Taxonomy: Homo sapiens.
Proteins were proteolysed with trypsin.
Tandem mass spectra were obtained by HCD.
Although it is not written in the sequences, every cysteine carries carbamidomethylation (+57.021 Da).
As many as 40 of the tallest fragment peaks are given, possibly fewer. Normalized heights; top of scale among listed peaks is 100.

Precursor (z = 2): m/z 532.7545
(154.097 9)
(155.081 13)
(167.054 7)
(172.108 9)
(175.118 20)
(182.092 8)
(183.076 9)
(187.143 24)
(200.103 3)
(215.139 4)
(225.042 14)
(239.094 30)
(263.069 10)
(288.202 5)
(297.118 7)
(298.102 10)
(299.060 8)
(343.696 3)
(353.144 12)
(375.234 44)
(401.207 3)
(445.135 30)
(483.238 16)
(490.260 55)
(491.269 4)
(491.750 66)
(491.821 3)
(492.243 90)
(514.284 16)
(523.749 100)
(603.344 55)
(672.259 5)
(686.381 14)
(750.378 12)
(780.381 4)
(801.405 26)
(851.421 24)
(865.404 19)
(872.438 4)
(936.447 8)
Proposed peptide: QADM(+15.99)LDSLR
Probability correct: 99%
Bonds covered: 8 of 8
From protein: Transformation/transcription domain-associated protein (TRRAP, Q9Y4A5)
Protein's organism: Homo sapiens
Observed mass: 1063.494 Da
Peak annotations:
mz,ion
523.749,parent-H2O++
490.260,y4
603.344,y5
375.234,y3
445.135,b4-NH3
801.405,y7-CH4SO
175.118,y1
865.404,y7
686.381,y6-CH4SO
750.378,y6
298.102,b3-NH3
263.069,int DM(+15.99)
172.108,a2
183.076,b2-NH3
182.092,b2-H2O
936.447,y8
297.118,b3-H2O
672.259,b6-H2O
288.202,y2
872.438,y8-CH4SO
200.103,b2